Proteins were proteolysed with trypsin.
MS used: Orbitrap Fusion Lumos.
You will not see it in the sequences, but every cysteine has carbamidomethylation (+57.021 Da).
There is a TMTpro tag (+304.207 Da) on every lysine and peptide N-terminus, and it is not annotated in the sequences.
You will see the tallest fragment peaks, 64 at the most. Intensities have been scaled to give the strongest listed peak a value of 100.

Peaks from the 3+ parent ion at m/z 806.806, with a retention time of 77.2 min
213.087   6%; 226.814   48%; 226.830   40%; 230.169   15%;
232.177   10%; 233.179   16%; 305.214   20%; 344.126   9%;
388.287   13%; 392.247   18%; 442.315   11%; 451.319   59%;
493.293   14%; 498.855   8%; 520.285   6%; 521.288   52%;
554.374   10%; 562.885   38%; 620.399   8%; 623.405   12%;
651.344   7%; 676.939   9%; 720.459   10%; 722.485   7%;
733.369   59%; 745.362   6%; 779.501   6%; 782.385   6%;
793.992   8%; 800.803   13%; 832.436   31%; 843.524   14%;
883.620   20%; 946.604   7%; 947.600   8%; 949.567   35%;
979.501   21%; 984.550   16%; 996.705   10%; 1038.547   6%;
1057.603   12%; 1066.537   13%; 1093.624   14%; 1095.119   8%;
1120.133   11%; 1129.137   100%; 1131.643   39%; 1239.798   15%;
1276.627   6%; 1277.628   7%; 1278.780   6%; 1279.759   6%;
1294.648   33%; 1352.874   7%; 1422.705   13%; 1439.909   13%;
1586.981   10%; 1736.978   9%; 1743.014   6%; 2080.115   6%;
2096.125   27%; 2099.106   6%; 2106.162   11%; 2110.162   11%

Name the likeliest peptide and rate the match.
SEPDVFSLDQLKK - 99%

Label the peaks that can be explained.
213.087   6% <internal-PD>; 226.814   48% <?>; 226.830   40% <?>; 230.169   15% <?>;
232.177   10% <?>; 233.179   16% <?>; 305.214   20% <tag ion>; 344.126   9% <?>;
388.287   13% <?>; 392.247   18% <b1>; 442.315   11% <y2(2+)>; 451.319   59% <y1>;
493.293   14% <a2>; 498.855   8% <y3(2+)>; 520.285   6% <?>; 521.288   52% <b2>;
554.374   10% <y4-NH3(2+)>; 562.885   38% <y4(2+)>; 620.399   8% <y5(2+)>; 623.405   12% <?>;
651.344   7% <?>; 676.939   9% <y6(2+)>; 720.459   10% <y7(2+)>; 722.485   7% <?>;
733.369   59% <b4>; 745.362   6% <?>; 779.501   6% <?>; 782.385   6% <?>;
793.992   8% <y8(2+)>; 800.803   13% <precursor-H2O(3+)>; 832.436   31% <b5>; 843.524   14% <y9(2+)>;
883.620   20% <y2>; 946.604   7% <?>; 947.600   8% <?>; 949.567   35% <y11(2+)>;
979.501   21% <b6>; 984.550   16% <b12(2+)>; 996.705   10% <y3>; 1038.547   6% <a7>;
1057.603   12% <?>; 1066.537   13% <b7>; 1093.624   14% <?>; 1095.119   8% <?>;
1120.133   11% <?>; 1129.137   100% <?>; 1131.643   39% <?>; 1239.798   15% <y5>;
1276.627   6% <b9-H2O>; 1277.628   7% <b9-H2O+i>; 1278.780   6% <?>; 1279.759   6% <?>;
1294.648   33% <b9>; 1352.874   7% <y6>; 1422.705   13% <b10>; 1439.909   13% <y7>;
1586.981   10% <y8>; 1736.978   9% <?>; 1743.014   6% <?>; 2080.115   6% <?>;
2096.125   27% <?>; 2099.106   6% <?>; 2106.162   11% <?>; 2110.162   11% <?>

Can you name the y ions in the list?
y1, y2, y3, y4, y5, y6, y7, y8, y9 and y11.

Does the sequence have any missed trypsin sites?
The chain stayed uncut after K12, which makes 1.